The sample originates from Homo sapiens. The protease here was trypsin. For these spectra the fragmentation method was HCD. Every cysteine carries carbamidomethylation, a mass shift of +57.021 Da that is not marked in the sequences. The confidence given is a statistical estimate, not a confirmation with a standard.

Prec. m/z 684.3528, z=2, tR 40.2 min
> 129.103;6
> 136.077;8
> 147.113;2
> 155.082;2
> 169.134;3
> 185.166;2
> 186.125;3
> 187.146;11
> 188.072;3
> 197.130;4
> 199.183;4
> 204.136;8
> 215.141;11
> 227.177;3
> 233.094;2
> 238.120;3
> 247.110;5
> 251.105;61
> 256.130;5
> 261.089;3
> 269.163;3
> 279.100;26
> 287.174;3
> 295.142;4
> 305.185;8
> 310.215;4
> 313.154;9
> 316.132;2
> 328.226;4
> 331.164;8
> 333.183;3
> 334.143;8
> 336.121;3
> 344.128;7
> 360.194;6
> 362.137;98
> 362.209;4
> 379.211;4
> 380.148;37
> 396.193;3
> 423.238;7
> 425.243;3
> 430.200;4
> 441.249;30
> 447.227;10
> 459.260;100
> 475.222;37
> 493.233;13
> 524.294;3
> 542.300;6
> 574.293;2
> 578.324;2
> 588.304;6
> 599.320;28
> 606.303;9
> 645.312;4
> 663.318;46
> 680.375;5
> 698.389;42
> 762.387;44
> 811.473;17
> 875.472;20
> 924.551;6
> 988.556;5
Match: DYTLIVGM[Oxidation]PGTGK [confident]
Molecular formula: C60H98N14O20S; Monoisotopic mass: 1366.6803 Da; Protein: DNA replication ATP-dependent helicase/nuclease DNA2 (DNA2, P51530); Residues whose order the peaks leave open: D1-Y2
Peak labels:
ion	m/z
y1	147.11
y2	204.14
y3	305.19
y4	362.21
y5	459.26
y6	606.30
y7	663.32
y8	762.39
y9	875.47
y10	988.56
b2	279.10
b3	380.15
b4	493.23
y1-H2O	129.10
y2-H2O	186.13
y3-H2O	287.17
y5-H2O	441.25
y6-CH4SO	542.30
y6-NH3++	295.14
y7-CH4SO	599.32
y7-H2O	645.31
y8-CH4SO	698.39
y9-CH4SO	811.47
b2-H2O	261.09
b3-H2O	362.14
b4-H2O	475.22
b5-H2O	588.30
a2	251.11
int(PG)	155.08
int(TL-CO)	187.15
int(TL-H2O)	197.13
int(LI-CO)	199.18
int(TL)	215.14
int(LI)	227.18
int(PGT-H2O)	238.12
int(PGT)	256.13
int(TLI-H2O)	310.22
int(PGTG)	313.15
int(TLI)	328.23
Imm-Y	136.08